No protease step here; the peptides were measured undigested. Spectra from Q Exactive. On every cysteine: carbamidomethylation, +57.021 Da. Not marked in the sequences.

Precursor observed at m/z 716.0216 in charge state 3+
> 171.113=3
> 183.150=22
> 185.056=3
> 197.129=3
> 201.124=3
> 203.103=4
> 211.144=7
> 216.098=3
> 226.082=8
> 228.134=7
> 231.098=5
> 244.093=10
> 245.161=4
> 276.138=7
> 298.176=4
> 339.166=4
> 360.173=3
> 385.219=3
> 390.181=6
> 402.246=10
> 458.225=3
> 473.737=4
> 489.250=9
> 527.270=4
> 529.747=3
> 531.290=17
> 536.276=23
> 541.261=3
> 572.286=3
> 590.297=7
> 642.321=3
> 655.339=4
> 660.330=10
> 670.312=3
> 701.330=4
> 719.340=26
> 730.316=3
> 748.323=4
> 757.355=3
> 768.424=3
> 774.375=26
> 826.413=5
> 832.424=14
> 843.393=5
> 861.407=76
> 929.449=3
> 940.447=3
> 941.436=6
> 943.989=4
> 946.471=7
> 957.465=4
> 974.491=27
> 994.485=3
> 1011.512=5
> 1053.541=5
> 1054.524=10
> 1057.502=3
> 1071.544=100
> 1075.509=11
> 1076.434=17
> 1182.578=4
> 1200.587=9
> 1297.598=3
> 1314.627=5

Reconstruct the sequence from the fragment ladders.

Charge 3+ and m/z 716.0216 put the neutral mass of the precursor at 2145.043 Da.

For the y series, read from the C-terminus and start from water plus a proton (19.018):
y? 402.246: +383.228 = a stretch of undetermined residues
y? 531.290: +129.044 = E
y? 660.330: +129.040 = E
y? 774.375: +114.045 = N
y? 861.407: +87.032 = S
y? 974.491: +113.084 = L/I
y? 1071.544: +97.053 = P
y? 1200.587: +129.043 = E
y? 1314.627: +114.040 = N
From the last y ion to the intact peptide (MH+): 831.42 = a stretch of undetermined residues

Reading the b ions from the N-terminus, with a proton (1.007) as the start:
b2 276.138: +275.131 = perhaps F + Q, or K + M(+15.99) (order unknown)
b3 390.181: +114.043 = N
b4 489.250: +99.069 = V
b5 590.297: +101.047 = T
b6 719.340: +129.043 = E
b7 832.424: +113.084 = L/I
b8 946.471: +114.047 = N
b9 1075.509: +129.038 = E

These singly charged ions give only part of the sequence: {275.131}NVTELNEPLSNEE{383.228}. L is written for L/I.

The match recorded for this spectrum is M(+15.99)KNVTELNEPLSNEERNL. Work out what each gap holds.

275.131: M(+15.99)K, 275.130 by calculation
383.228: RNL, 383.228 by calculation
The peptide's calculated mass is 2145.037 Da.

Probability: 99%
Annotation: 402.246: y3; 531.290: y4; 660.330: y5; 774.375: y6; 861.407: y7; 974.491: y8; 1071.544: y9; 536.276: y9^2; 1200.587: y10; 1314.627: y11; 276.138: b2; 390.181: b3; 489.250: b4; 590.297: b5; 719.340: b6; 360.173: b6^2; 832.424: b7; 946.471: b8; 473.737: b8^2; 1075.509: b9; 228.134: y2-H2O; 385.219: y3-NH3; 642.321: y5-H2O; 757.355: y6-NH3; 843.393: y7-H2O; 957.465: y8-NH3; 1053.541: y9-H2O; 1054.524: y9-NH3; 527.270: y9-H2O^2; 1182.578: y10-H2O; 1297.598: y11-NH3; 572.286: b5-H2O; 655.339: b6-CH4SO; 701.330: b6-H2O; 768.424: b7-CH4SO; 929.449: b8-NH3; 1011.512: b9-CH4SO; 1057.502: b9-H2O; 529.747: b9-NH3^2; 183.150: int(PL-CO); 201.124: int(VT); 203.103: int(TE-CO); 211.144: int(PL); 216.098: int(NE-CO); 226.082: int(NE-H2O); 231.098: int(TE); 244.093: int(NE); 298.176: int(PLS); 458.225: int(TELN); 541.261: int(PLSNE)